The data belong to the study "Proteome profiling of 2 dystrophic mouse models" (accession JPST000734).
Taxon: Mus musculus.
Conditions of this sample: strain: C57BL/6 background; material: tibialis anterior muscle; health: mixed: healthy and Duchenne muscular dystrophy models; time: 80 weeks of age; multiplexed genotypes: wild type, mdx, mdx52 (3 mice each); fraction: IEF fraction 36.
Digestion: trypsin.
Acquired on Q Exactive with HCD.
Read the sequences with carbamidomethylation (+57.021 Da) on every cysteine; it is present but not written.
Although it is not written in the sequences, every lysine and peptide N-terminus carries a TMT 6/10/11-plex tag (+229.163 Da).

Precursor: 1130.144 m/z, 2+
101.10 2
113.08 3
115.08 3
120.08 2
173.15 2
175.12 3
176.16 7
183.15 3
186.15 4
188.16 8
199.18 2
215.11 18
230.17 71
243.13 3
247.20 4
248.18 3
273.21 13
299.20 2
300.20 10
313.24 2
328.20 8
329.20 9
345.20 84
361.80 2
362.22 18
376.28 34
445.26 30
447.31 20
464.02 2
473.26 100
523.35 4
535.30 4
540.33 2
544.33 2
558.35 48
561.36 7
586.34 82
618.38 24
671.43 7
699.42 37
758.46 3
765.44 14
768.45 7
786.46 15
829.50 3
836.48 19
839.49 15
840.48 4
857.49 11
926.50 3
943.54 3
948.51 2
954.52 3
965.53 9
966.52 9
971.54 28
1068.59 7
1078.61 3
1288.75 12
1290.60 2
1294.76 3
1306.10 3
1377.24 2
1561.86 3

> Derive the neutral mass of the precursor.
Using (m/z − 1.00728) × 2, the mass is 2258.273 Da.

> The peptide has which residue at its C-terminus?
That is lysine (K).

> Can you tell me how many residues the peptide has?
17 residues in total.

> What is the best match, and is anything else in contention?
DQIISANPLLEAFGNAK [0.99]

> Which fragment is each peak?
376.28,y1
447.31,y2
561.36,y3
618.38,y4
765.44,y5
836.48,y6
965.53,y7
1078.61,y8
1288.75,y10
345.20,b1
473.26,b2
586.34,b3
699.42,b4
786.46,b5
857.49,b6
971.54,b7
1068.59,b8
1294.76,b10
544.33,y3-17
768.45,b5-18
839.49,b6-18
445.26,a2
558.35,a3
671.43,a4
758.46,a5
829.50,a6
943.54,a7
243.13,int. LE
120.08,imm F
230.17,tag ion
966.52,y7 13C

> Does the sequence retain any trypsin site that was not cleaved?
None.

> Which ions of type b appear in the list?
b1, b2, b3, b4, b5, b6, b7, b8 and b10.

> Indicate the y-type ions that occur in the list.
y1, y2, y3, y4, y5, y6, y7, y8 and y10.

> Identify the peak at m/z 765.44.
Ion y5 is the peak at m/z 765.44: the last 5 residues (FGNAK), charge 1+.